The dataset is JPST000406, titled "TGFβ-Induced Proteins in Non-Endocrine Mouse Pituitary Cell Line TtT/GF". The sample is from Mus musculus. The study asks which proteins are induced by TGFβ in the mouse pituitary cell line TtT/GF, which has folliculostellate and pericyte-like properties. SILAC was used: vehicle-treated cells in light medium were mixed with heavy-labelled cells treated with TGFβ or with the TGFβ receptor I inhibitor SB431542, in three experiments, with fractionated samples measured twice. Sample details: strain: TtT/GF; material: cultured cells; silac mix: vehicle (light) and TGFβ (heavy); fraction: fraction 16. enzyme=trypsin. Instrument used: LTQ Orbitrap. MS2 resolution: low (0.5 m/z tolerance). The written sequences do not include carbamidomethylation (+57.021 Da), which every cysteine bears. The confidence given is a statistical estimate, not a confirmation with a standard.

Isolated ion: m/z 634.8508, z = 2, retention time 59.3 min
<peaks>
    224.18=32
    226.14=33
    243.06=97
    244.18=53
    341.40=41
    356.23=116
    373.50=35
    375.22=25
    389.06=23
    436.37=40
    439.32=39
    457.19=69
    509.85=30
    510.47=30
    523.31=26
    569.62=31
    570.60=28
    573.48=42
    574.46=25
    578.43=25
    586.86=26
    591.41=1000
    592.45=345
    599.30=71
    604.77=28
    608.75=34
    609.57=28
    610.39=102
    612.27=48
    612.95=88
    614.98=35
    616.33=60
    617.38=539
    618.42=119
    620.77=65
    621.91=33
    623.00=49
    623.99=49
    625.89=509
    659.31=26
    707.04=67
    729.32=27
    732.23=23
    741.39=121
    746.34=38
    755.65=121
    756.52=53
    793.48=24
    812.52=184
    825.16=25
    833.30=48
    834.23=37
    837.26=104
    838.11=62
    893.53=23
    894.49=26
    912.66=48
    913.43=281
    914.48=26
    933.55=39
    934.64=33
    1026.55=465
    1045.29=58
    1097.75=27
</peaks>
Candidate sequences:
- NQLTAMSSVLAK[Label:13C(6)] (0.99)
Elemental formula: C47[13C]6H95N15O18S
Monoisotopic mass: 1267.6902 Da
Bond coverage: 8 of 11
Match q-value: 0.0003
Organism: Mus musculus
Measured neutral mass: 1267.687 Da
Peak annotations:
224.18 → y2
226.14 → b2-NH3
243.06 → b2
356.23 → b3
436.37 → y4
439.32 → b4-H2O
457.19 → b4
523.31 → y5
610.39 → y6
625.89 → parent-H2O 2+
659.31 → b6
729.32 → b7-NH3
741.39 → y7
746.34 → b7
812.52 → y8
833.30 → b8
913.43 → y9
1026.55 → y10